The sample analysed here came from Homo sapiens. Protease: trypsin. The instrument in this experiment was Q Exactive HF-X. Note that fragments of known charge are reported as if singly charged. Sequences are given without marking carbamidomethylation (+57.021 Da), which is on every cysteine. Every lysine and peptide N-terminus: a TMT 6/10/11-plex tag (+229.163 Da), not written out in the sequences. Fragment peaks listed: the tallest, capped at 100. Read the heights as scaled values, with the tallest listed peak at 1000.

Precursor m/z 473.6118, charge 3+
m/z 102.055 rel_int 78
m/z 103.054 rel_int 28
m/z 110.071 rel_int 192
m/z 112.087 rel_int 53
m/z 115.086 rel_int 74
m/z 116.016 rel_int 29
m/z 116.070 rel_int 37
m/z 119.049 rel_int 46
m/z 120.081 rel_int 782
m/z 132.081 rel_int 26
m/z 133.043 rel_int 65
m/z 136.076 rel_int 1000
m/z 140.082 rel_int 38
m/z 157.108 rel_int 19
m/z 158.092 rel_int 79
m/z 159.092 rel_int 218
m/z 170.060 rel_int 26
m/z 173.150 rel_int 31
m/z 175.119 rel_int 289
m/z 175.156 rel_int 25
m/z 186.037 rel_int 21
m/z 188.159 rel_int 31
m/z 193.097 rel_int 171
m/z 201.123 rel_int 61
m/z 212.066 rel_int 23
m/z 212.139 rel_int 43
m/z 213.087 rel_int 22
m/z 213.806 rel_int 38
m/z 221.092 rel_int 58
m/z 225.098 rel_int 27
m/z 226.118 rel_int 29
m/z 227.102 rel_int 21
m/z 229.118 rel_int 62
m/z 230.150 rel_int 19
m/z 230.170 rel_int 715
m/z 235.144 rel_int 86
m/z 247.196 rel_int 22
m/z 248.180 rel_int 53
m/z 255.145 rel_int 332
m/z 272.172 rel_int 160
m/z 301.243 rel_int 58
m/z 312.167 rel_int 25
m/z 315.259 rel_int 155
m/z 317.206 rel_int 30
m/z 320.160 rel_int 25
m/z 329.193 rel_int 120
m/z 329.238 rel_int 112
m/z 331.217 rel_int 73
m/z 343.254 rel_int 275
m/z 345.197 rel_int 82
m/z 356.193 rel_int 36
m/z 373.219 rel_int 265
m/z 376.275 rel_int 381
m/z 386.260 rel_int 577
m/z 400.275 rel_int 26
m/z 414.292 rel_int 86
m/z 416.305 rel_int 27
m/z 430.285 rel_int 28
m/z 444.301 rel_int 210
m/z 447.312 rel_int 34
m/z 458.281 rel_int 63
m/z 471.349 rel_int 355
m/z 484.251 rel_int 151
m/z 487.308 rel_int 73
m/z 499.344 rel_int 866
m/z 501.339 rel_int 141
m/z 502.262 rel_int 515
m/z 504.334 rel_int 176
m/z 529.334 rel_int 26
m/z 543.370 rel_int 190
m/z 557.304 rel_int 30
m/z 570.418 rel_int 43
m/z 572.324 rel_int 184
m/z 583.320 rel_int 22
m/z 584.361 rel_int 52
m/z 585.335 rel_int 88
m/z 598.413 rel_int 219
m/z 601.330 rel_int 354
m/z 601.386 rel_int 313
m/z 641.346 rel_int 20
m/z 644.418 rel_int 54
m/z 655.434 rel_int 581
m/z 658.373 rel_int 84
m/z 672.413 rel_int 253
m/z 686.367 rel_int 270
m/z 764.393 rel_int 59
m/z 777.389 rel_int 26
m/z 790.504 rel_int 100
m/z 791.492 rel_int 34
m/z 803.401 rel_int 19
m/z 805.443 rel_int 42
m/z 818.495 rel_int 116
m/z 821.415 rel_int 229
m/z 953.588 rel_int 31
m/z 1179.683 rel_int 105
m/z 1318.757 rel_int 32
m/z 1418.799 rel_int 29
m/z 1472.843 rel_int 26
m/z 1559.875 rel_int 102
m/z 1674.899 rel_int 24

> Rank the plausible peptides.
VGIVGYVETPR
Estimated confidence: 99%

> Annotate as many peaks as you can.
102.06 = E immonium, 112.09 = R-NH3 immonium, 136.08 = Y immonium, 157.11 = y1-H2O, 158.09 = y1-NH3, 175.12 = y1, 193.10 = int GY-CO, 201.12 = int VE-CO, 221.09 = int GY, 229.12 = int VE, 230.17 = intact tag, 255.15 = y2-NH3, 272.17 = y2, 301.24 = a1, 320.16 = int VGY, 329.24 = b1, 345.20 = y9 3+, 356.19 = y3-NH3, 373.22 = y3, 386.26 = b2, 471.35 = a3, 484.25 = y4-H2O, 499.34 = b3, 502.26 = y4, 570.42 = a4, 583.32 = y5-H2O, 598.41 = b4, 601.33 = y5, 655.43 = b5, 764.39 = y6, 790.50 = a6, 803.40 = y7-H2O, 818.50 = b6, 821.42 = y7